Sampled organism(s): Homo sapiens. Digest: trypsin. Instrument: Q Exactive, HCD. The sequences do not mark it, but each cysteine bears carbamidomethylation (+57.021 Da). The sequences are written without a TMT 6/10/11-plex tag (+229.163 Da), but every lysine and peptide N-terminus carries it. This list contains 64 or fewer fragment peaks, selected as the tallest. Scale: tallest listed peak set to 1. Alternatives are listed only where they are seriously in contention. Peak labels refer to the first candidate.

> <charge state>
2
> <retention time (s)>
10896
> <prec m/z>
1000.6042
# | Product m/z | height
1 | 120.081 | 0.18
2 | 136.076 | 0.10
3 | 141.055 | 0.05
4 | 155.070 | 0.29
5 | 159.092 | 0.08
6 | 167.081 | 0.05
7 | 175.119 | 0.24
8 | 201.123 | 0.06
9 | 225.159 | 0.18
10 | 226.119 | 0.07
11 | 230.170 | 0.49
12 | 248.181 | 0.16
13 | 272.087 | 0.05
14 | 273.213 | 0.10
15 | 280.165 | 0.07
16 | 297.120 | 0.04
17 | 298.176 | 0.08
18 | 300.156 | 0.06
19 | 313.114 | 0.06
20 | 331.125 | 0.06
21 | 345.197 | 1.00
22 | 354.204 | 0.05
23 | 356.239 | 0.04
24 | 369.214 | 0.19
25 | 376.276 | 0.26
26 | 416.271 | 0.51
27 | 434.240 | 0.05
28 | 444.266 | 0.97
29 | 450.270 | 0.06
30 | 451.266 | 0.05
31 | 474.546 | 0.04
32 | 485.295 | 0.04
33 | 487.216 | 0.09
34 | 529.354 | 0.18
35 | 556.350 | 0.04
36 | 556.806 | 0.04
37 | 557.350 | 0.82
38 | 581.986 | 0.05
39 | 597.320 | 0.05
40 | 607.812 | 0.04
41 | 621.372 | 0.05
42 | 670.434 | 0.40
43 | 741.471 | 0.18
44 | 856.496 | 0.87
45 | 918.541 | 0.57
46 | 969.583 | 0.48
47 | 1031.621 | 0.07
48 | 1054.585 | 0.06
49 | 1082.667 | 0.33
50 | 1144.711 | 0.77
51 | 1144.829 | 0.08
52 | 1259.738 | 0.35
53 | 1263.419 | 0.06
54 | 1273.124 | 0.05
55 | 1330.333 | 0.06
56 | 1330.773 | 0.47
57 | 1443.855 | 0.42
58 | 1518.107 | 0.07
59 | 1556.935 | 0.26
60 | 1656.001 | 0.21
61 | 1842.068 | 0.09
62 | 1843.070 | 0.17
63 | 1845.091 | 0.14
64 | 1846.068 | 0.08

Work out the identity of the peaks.
136.076 (immonium Y), 175.119 (y1), 201.123 (SL internal), 230.170 (cleaved tag), 280.165 (LPS-H2O internal), 298.176 (LPS internal), 300.156 (LAD internal), 345.197 (b1), 369.214 (PSLA internal), 416.271 (a2), 434.240 (y3-NH3), 444.266 (b2), 451.266 (y3), 529.354 (a3), 557.350 (b3), 621.372 (y5), 670.434 (b4), 741.471 (b5), 856.496 (b6), 918.541 (y8), 969.583 (b7), 1031.621 (y9), 1082.667 (b8), 1144.711 (y10), 1259.738 (y11), 1330.773 (y12), 1443.855 (y13), 1556.935 (y14), 1656.001 (y15)

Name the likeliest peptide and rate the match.
DVILADLLPSLAVYLR
Match confidence: very high

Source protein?
Dehydrogenase/reductase SDR family member 7B (DHRS7B, Q6IAN0), residues 286 to 301.

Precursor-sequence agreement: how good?
The theoretical value, m/z 1000.6033, yields a relative error of +0.9 ppm.